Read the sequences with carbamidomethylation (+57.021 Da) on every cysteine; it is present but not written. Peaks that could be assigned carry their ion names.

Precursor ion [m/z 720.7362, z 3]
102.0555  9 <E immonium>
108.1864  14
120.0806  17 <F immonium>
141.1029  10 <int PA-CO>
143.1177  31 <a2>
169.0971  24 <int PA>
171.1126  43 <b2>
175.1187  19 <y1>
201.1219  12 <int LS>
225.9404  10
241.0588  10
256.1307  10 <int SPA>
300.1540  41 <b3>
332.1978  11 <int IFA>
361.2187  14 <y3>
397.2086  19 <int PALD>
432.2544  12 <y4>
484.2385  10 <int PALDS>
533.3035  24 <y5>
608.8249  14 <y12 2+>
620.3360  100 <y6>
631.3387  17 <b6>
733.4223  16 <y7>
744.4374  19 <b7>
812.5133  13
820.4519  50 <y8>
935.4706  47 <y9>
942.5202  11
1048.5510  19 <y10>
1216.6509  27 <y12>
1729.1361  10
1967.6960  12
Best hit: AVEIFALLSPALDSISTAVSR
Est. probability: 99%
PTMs: none
Molecular formula: C97H162N24O31
Precursor mass error: +1.4 ppm
Cleavages seen: 14 of 20
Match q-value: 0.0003
Neutral mass: 2159.187 Da
Order not shown by the fragments: A1-V2, I4-A6, L8-S9, P10-A11, V19-S20

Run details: Proteins were cut into peptides with trypsin.